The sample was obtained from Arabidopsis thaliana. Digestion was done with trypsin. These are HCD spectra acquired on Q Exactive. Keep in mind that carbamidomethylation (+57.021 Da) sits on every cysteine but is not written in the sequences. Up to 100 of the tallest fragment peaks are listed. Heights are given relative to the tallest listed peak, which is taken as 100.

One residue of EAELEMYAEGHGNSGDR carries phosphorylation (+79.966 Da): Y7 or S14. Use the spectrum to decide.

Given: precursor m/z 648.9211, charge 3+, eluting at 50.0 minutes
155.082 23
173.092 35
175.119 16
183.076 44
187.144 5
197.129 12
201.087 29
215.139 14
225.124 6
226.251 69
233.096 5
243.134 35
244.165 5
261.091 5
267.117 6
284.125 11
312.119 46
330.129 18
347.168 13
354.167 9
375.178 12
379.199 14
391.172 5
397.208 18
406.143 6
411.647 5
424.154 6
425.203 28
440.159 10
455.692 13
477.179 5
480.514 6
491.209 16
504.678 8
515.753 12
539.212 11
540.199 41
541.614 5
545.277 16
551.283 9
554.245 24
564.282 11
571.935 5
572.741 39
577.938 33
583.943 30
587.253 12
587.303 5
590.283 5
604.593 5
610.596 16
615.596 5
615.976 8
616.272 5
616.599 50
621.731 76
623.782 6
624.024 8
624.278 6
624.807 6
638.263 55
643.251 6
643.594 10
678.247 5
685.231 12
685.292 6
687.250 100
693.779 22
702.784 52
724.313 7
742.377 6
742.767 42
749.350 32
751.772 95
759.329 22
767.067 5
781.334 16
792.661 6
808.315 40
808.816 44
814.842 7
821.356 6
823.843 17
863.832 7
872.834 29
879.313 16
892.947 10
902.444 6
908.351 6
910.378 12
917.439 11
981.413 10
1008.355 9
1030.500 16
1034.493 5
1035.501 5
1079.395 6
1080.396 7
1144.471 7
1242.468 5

With the modification on S14 there is a fit to y10 2+ at 540.199, y6 at 685.231 and y8 at 879.313; with it on Y7 there is not. Position of the modification: S14. Written out: EAELEMYAEGHGNS[+79.9663]GDR.

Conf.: 0.99
Peak identities: y1 175.119, y3 347.168, y6 685.231, y7 2+ 411.647, y8 879.313, y8 2+ 440.159, y9 1008.355, y9 2+ 504.678, y10 1079.395, y10 2+ 540.199, y11 2+ 621.731, y12 2+ 687.250, y13 2+ 751.772, y14 2+ 808.315, y14 3+ 539.212, y15 2+ 872.834, y16 2+ 908.351, b2 201.087, b3 330.129, y6-H3PO4 587.253, y7-H3PO4 724.313, y8-H3PO4 781.334, y8-H3PO4 2+ 391.172, y9-H3PO4 910.378, y9-H3PO4 2+ 455.692, y10-H3PO4 981.413, y10-H3PO4 2+ 491.209, y11-H3PO4 1144.471, y11-H3PO4 2+ 572.741, y12-H3PO4 2+ 638.263, y12-H2O 2+ 678.247, y13-H3PO4 2+ 702.784, y13-H2O 2+ 742.767, y14-H3PO4 2+ 759.329, y15-H3PO4 2+ 823.843, y15-H2O 2+ 863.832, b2-H2O 183.076, b3-H2O 312.119, b4-H2O 425.203, b5-H2O 554.245, b6-H2O 685.292, a2 173.092, parent-NH3 3+ 643.251, int EL-CO 215.139, int EL-H2O 225.124, int EM-CO 233.096, int EL 243.134, int EM 261.091, int EMY-H2O 406.143, int EMY 424.154, y14 2+ isotope 808.816, y10 isotope 1080.396